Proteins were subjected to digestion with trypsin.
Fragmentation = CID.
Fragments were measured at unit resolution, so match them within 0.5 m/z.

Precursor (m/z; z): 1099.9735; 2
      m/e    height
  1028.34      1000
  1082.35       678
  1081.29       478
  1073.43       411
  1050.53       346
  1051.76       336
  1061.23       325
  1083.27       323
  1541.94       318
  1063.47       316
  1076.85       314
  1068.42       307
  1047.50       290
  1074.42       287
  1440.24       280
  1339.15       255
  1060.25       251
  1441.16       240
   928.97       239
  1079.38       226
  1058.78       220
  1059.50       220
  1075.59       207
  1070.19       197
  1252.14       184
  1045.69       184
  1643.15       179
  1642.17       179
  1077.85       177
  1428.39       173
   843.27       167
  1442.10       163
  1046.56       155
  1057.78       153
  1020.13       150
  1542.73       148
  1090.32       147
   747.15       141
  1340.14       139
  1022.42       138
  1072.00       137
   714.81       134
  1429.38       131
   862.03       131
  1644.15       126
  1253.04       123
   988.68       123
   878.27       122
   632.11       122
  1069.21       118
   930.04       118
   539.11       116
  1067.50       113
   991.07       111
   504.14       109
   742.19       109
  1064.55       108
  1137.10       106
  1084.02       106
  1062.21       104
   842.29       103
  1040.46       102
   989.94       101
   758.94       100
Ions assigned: y4+ 504.14 | y6+ +GA 632.11 | y7+ +D 747.15 | y8+ +D 862.03 | y9+ +Q 989.94 | y10+ +M[Oxidation] 1137.10 | y11+ +D 1252.14 | y12+ +S 1339.15 | y13+ +T 1440.24 | y14+ +W[Oxidation] 1642.17 | y15++ +L 878.27 | b6+ 758.94 | b5-H2O+ 539.11 | b6-NH3+ 742.19 | b7-NH3+ 843.27 | b8-H2O+ or y16++ 928.97 | y11+ iso1 1253.04 | y12+ iso1 1340.14 | y13+ iso1 1441.16 | y14+ iso1 1643.15
ID: DNLTLW[Oxidation]TSDM[Oxidation]QDDGADEIK
Match confidence: fairly high
Modified residues: oxidation on W6 and oxidation on M10
Monoisotopic mass: 2197.9321 Da
Explained intensity: 23%
Backbone bonds with an ion: 11 of 18